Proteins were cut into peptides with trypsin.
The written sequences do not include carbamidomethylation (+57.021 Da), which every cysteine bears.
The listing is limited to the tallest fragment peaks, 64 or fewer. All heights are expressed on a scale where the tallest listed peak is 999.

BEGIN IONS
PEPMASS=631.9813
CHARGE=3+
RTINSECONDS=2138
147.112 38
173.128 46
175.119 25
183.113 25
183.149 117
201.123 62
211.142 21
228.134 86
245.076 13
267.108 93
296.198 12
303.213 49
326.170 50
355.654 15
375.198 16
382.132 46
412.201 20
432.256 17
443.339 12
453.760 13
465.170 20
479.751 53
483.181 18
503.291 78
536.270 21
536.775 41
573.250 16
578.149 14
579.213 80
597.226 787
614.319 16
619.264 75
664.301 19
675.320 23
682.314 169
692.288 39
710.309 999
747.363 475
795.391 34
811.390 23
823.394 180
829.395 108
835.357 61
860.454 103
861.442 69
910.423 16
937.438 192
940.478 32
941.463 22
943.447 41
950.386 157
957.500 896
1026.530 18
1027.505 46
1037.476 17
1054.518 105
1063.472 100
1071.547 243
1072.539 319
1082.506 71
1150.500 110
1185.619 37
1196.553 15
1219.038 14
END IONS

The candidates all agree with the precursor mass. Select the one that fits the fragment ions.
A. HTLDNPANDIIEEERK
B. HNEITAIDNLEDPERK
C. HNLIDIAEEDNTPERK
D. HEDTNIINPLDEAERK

Candidate D. Matched b and y ions: 3 for A, 3 for B, 3 for C and 18 for D.

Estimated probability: 99%
Peak assignments:
ion	m/z
y1	147.112
y2	303.213
y3	432.256
y4	503.291
y6	747.363
y7	860.454
y8	957.500
y9	1071.547
y9++	536.270
b2	267.108
b3	382.132
b4	483.181
b5	597.226
b6	710.309
b6++	355.654
b7	823.394
b7++	412.201
b8	937.438
y5-H2O	614.319
y8-NH3	940.478
y9-NH3	1054.518
b4-H2O	465.170
b5-H2O	579.213
a6	682.314
PL-CO internal	183.149
PL internal	211.142
NI internal	228.134
ED internal	245.076
PLD internal	326.170
Further peaks fit a co-eluting peptide: ISLDCDNDALK (2+, m/z 632.30): b2 201.123, y7 835.357, y8 950.386, y9 1063.472, y10 1150.500